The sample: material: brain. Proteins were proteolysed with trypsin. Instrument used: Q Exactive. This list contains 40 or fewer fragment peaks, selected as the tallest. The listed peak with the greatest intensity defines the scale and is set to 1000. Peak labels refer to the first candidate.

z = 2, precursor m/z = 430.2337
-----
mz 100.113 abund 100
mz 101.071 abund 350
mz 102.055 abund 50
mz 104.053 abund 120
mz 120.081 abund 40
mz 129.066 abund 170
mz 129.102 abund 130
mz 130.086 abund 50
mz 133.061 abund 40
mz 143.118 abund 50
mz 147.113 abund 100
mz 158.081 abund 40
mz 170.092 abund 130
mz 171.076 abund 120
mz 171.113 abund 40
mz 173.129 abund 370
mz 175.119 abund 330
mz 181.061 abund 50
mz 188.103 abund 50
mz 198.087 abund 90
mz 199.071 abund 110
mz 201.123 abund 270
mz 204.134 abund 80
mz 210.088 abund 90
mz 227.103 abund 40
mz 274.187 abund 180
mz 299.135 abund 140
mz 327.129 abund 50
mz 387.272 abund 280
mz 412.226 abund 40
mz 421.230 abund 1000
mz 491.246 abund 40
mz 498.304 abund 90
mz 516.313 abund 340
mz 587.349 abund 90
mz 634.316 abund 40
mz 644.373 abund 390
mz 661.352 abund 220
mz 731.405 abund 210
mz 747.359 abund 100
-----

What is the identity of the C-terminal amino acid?
The residue is arginine (R).

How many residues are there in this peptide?
Number of residues: 8.

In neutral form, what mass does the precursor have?
Subtract 1.00728 from the m/z and multiply the result by 2: 858.453 Da.

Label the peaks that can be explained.
101.07 (a1), 102.06 (immonium E), 129.07 (internal-GA), 175.12 (y1), 188.10 (a2), 198.09 (b2-H2O), 199.07 (b2-NH3), 274.19 (y2), 327.13 (b4-NH3), 387.27 (y3), 421.23 (p-H2O^2+), 498.30 (y4-H2O), 516.31 (y4), 587.35 (y5), 644.37 (y6), 731.41 (y7)

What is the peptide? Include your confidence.
QSGAELVR [confident, 99%]